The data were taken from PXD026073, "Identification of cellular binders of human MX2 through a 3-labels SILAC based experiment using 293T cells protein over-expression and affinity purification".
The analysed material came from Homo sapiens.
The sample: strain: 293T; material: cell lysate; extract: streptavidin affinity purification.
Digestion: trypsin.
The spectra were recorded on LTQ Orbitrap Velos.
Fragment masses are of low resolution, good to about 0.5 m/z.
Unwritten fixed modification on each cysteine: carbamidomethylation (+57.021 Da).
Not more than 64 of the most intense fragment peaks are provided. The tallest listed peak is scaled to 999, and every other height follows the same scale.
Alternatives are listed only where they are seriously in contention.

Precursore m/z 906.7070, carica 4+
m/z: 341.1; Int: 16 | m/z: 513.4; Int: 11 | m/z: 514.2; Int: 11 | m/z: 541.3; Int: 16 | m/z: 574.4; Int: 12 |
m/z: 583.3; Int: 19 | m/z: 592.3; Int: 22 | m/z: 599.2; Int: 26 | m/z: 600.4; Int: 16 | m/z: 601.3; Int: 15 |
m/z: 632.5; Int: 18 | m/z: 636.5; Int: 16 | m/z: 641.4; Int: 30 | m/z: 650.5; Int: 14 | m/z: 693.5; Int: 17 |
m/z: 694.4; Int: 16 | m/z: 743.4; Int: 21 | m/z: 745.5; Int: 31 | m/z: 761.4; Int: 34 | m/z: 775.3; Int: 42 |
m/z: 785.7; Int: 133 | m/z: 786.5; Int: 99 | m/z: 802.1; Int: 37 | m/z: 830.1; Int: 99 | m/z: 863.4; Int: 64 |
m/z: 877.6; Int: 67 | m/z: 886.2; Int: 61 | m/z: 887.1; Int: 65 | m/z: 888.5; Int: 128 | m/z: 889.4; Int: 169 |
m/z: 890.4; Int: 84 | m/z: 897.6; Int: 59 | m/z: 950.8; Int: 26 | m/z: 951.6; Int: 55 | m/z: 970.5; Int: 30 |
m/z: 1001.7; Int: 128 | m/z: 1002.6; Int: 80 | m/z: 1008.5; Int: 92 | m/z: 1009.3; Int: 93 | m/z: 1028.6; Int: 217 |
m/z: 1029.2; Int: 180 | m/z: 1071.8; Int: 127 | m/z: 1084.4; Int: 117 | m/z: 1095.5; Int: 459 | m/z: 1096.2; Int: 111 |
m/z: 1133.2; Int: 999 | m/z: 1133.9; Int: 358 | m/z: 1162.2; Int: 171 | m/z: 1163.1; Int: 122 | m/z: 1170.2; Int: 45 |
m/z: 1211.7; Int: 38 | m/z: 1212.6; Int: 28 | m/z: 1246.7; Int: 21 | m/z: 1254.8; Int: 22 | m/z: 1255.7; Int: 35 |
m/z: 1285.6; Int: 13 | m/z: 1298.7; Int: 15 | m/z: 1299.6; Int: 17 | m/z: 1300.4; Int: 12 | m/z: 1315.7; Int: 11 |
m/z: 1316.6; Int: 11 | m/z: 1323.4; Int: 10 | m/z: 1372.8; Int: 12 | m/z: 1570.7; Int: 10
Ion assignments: y(6) at 745.5 | y(30)^3+ at 1133.2 | b(5) at 599.2 | b(8) +PSN at 897.6 | b(9)-18 at 1008.5 | b(10)-18 at 1095.5 | y(27)^3+ or b(9)-17 at 1009.3
Proposed sequence: LNSHFPSNESSVSSFTEIGIHLNAYFLETSK[Label:13C(6)]R[Label:13C(6)] [highly likely, 90%]
Chemical formula: C149[13C]12H243N43O52 | Monoisotopic mass: 3622.8095 Da | Error: -2.9 ppm | Backbone bonds with an ion: 4 of 31 | Protein's organism: Homo sapiens